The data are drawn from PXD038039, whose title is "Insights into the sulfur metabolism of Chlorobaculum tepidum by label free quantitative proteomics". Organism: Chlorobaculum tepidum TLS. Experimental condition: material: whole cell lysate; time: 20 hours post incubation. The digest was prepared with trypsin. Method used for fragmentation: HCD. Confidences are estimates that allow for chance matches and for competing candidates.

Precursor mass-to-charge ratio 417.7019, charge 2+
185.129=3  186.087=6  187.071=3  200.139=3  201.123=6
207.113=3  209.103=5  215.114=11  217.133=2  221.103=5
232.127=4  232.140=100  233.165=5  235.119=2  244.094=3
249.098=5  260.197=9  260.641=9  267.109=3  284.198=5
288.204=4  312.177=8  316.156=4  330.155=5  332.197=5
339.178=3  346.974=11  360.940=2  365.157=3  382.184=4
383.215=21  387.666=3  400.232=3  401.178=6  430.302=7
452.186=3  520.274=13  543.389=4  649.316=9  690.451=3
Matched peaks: 312.18 -> y2, 383.22 -> y3, 520.27 -> y4, 260.64 -> y4^2, 649.32 -> y5, 382.18 -> y6^2, 186.09 -> b2, 452.19 -> b4, 316.16 -> y5-H2O^2
Potential peptides: {"ANEHAHR": 0.98}
Modifications: none
Molecular formula: C33H51N15O11
Calculated monoisotopic mass: 833.3892 Da
Precursor mass error: -0.0 ppm
Matched intensity: 25%
Protein: 3-isopropylmalate dehydratase, large subunit, putative (CT0614, Q8KER8)
Species: Chlorobaculum tepidum